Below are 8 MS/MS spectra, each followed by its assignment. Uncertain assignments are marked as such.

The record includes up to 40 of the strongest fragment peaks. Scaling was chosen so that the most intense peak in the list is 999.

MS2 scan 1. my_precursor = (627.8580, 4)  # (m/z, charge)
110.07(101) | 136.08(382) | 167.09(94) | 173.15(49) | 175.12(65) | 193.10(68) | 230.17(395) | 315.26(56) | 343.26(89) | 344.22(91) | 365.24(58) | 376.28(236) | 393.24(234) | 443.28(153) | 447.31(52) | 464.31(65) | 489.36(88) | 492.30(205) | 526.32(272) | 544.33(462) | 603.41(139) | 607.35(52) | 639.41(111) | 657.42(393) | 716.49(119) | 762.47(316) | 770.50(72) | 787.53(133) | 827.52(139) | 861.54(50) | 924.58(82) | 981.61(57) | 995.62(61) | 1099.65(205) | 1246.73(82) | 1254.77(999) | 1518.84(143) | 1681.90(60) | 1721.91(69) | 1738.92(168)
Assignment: [TMT6plex]-NVTIIGYGSQGH[Carbamidomethyl]AHALNLK[TMT6plex] - 70% or anything else - 30%
Peak identities: y1 (376.28), y2 (489.36), y3 (603.41), y4 (716.49), y5 (787.53), y6 (924.58), y7 (995.62), y9 (1246.73), y12 (1518.84), y13 (1681.90), y14 (1738.92), b1 (344.22), b2 (443.28), b3 (544.33), b4 (657.42), b5 (770.50), b6 (827.52), b14 (1721.91), b3-H2O (526.32), b4-H2O (639.41), imm. H (110.07), imm. Y (136.08), cleaved tag (230.17)

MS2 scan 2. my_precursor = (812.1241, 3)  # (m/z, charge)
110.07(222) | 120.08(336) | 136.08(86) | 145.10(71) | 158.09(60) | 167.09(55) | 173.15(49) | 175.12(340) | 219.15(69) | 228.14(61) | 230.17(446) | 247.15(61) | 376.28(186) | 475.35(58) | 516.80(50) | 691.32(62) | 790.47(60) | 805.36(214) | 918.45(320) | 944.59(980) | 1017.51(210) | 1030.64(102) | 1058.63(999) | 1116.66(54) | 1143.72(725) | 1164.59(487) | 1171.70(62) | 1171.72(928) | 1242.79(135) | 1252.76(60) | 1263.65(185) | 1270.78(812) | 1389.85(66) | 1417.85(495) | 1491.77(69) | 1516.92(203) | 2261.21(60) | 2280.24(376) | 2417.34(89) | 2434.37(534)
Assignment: [TMT6plex]-EK[TMT6plex]LDNLVFVINC[Carbamidomethyl]NLQ[Deamidated]R - 85% or [TMT6plex]-EK[TMT6plex]LDNLVFVINC[Carbamidomethyl]N[Deamidated]LQR - 15%
Positional isomers that this scan does not fully resolve.
Peak identities (best match): y1 (175.12), y5 (691.32), y6 (805.36), y7 (918.45), y8 (1017.51), y9 (1164.59), y10 (1263.65), b4 (944.59), b5 (1058.63), b6 (1171.70), b7 (1270.78), b8 (1417.85), b9 (1516.92), y1-NH3 (158.09), b7-H2O (1252.76), a5 (1030.64), a6 (1143.72), a7 (1242.79), a8 (1389.85), precursor (2434.37), int(VF-CO) (219.15), int(NL) (228.14), int(VF) (247.15), imm. F (120.08), cleaved tag (230.17)

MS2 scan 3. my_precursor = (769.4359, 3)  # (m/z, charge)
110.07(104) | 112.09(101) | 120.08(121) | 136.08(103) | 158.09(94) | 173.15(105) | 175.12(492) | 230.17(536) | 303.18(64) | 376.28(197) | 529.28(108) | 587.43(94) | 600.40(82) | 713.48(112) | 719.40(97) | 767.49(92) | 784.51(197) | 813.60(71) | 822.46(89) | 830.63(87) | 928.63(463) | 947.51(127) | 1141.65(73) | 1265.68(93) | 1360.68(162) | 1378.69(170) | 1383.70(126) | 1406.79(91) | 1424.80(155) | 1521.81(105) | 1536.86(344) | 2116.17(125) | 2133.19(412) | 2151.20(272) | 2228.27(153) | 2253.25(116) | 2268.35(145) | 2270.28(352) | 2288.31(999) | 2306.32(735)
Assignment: unidentified

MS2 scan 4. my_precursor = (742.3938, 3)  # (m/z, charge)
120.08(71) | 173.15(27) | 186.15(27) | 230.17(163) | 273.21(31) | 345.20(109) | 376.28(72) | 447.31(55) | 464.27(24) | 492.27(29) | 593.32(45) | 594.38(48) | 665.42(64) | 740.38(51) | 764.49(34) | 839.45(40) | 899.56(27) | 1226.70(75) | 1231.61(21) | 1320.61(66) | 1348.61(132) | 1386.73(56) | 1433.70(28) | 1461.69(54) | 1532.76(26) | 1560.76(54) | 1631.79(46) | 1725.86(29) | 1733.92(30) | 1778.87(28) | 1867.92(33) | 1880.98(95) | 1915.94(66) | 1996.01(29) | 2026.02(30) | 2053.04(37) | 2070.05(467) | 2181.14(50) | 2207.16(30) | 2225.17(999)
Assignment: [TMT6plex]-DFTFVC[Carbamidomethyl]PTEIVAFAK[TMT6plex] + a sodium ion in place of a proton (+21.982 Da) (site open) - 90%
Peak identities: y1 (376.28), y2 (447.31), y3 (594.38), y4 (665.42), y5 (764.49), y9 (1226.70), y10 (1386.73), y13 (1733.92), y14 (1880.98), b1 (345.20), b2 (492.27), b3 (593.32), b4 (740.38), b5 (839.45), b9 (1348.61), b10 (1461.69), b11 (1560.76), b12 (1631.79), b13 (1778.87), a2 (464.27), a9 (1320.61), a10 (1433.70), a11 (1532.76), precursor (2225.17), imm. F (120.08), cleaved tag (230.17)

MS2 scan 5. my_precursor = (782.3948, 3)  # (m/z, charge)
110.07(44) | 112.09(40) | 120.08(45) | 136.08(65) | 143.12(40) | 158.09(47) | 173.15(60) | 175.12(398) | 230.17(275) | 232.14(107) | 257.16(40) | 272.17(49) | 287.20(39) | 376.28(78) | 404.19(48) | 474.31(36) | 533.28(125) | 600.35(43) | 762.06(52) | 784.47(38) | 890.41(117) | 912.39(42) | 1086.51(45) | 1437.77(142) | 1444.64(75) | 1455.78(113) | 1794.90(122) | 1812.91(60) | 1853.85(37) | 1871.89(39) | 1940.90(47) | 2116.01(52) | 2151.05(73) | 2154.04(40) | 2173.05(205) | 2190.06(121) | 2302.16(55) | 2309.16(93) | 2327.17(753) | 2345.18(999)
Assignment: no reliable match

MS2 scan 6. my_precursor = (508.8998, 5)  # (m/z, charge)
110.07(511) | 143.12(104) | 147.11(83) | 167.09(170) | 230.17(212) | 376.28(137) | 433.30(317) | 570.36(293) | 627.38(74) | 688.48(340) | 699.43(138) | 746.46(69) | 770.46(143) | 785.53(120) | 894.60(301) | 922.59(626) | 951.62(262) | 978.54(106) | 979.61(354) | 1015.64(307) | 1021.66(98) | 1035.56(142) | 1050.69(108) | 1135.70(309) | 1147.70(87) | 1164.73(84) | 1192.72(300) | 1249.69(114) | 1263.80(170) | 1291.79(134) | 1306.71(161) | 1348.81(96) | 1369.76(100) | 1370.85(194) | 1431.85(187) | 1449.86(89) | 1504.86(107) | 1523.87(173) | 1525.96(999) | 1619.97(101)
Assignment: [TMT6plex]-TK[TMT6plex]PH[Carbamidomethyl]VNVGTIGHVDHGK[TMT6plex] - 35% or [TMT6plex]-TK[TMT6plex]PHVNVGTIGH[Carbamidomethyl]VDHGK[TMT6plex] - 10% or anything else - 55%
Positional isomers that this scan does not fully resolve.
Peak identities (best match): y1 (376.28), y2 (433.30), y3 (570.36), y7 (978.54), y10 (1249.69), b2 (688.48), b3 (785.53), b4 (979.61), b6 (1192.72), b7 (1291.79), b8 (1348.81), b9 (1449.86), b11 (1619.97), b9-H2O (1431.85), a4 (951.62), a6 (1164.73), a7 (1263.80), imm. H (110.07), cleaved tag (230.17)

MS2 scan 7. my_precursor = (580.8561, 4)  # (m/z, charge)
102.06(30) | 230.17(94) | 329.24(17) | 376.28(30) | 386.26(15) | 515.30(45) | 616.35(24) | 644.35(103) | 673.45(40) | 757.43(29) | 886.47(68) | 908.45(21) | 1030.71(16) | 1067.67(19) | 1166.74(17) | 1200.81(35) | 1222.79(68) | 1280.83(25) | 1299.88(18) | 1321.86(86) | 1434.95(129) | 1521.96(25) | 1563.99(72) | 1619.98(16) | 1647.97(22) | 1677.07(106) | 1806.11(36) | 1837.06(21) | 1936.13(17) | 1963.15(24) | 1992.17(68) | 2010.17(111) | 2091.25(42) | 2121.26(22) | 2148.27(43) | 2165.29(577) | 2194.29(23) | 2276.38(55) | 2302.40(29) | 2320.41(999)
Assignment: [TMT6plex]-VGEEIEIVGIK[TMT6plex]PTVK[TMT6plex] with a sodium ion in place of a proton (+21.982 Da); the site is not settled - 90%
Peak identities: y1 (376.28), y4 (673.45), y5 (1030.71), y7 (1200.81), y8 (1299.88), y10 (1563.99), y11 (1677.07), y12 (1806.11), y14 (1992.17), b1 (329.24), b2 (386.26), b3 (515.30), b4 (644.35), b5 (757.43), b6 (908.45), b11 (1647.97), a4 (616.35), a11 (1619.98), precursor (2320.41), imm. E (102.06), cleaved tag (230.17)

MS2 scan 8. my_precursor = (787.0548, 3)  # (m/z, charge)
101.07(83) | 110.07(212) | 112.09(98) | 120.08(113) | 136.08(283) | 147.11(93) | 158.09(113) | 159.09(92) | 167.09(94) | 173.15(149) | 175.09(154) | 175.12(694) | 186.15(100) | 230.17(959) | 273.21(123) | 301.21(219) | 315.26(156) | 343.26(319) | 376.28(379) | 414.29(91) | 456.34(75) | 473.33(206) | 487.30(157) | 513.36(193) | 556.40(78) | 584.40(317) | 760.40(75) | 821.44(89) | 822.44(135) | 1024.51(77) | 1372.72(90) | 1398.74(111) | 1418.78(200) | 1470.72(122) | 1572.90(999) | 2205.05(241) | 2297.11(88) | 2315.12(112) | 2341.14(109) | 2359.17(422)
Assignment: [TMT6plex]-LIGAPPGYVGYDEGGQLTER plus a potassium ion in place of a proton (+37.956 Da), site not determined - 40% or anything else - 60%
Peak identities: y1 (175.12), y7 (760.40), b1 (343.26), b2 (456.34), b3 (513.36), b4 (584.40), b12 (1470.72), y1-NH3 (158.09), a1 (315.26), a4 (556.40), precursor (2359.17), imm. Q (101.07), imm. R-NH3 (112.09), imm. Y (136.08), cleaved tag (230.17)

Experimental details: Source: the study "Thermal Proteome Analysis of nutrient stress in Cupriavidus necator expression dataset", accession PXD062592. The sample analysed here came from Cupriavidus necator H16. The study examines how Cupriavidus necator H16 responds to nitrogen limitation, which induces PHA bioplastic production. Cells were grown 48 h in minimal gluconate medium with full or limited ammonium. They were compared by expression proteomics and by TMT-labelled thermal proteome profiling of intact cells across a heat gradient. Proteolysis: trypsin. MS/MS acquired on Q Exactive. The software merged each recognised isotope cluster into one peak at charge 1.